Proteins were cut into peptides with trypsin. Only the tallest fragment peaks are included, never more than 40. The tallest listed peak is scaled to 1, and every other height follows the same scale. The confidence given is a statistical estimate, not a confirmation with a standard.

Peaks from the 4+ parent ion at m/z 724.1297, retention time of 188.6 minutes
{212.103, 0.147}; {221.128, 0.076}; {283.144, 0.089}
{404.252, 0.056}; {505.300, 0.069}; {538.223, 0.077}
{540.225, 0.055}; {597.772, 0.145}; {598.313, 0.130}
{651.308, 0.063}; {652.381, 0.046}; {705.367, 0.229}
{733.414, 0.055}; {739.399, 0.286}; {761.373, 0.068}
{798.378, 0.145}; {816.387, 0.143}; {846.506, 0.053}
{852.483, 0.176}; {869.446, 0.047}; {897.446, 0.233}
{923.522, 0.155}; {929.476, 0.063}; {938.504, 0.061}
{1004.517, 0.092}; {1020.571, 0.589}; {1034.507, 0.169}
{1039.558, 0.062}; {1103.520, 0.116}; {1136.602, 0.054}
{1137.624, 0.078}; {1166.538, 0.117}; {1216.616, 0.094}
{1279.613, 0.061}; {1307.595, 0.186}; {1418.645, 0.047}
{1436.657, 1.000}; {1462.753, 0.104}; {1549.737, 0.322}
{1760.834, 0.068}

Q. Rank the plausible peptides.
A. HGDEVLFVHC(+57.02)IELPNLPAISFTSGLK
Chance of being right: 99%

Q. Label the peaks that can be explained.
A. {"212.103": "int(PN)", "404.252": "y4", "505.300": "y5", "538.223": "b5", "540.225": "int(HC(+57.02)IE)", "597.772": "b10++", "651.308": "b6", "739.399": "y7", "798.378": "b7", "852.483": "y8", "869.446": "a8", "897.446": "b8", "923.522": "y9", "1020.571": "y10", "1034.507": "b9", "1039.558": "y19-H2O++", "1418.645": "b12-H2O", "1436.657": "b12", "1549.737": "b13", "1760.834": "b15"}